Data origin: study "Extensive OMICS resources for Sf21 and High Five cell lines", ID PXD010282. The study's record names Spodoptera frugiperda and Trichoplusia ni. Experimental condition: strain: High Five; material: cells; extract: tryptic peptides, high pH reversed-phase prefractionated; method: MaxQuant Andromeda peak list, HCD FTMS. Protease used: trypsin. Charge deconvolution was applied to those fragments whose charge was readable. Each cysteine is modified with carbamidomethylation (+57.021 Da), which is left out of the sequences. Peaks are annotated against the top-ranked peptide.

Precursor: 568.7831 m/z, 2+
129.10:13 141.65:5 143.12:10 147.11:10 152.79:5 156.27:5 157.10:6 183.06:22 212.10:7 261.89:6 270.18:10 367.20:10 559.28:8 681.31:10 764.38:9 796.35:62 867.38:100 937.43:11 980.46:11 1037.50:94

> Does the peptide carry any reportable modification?
None.

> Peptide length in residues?
11 residues.

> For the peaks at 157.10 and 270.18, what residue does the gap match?
A difference of 113.08 is observed; it matches leucine or isoleucine (L/I), residue mass 113.08.

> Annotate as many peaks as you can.
y1 +K at 147.11 | y3 +GY at 367.20 | y6 +NAE at 681.31 | y7 +D at 796.35 | y8 +A at 867.38 | y9 +L at 980.46 | y10 +G at 1037.50 | b2 +VG at 157.10 | b3 +L at 270.18 | a2 at 129.10

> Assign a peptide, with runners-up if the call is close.
VGLADNAEGYK, 99%

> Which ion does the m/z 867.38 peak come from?
m/z 867.38 is assigned as y8, that is, the last 8 residues (ADNAEGYK), charge 1+.

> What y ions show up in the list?
y1, y3, y6, y7, y8, y9 and y10.

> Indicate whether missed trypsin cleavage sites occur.
Missed sites: 0.

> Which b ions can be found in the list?
b2 and b3.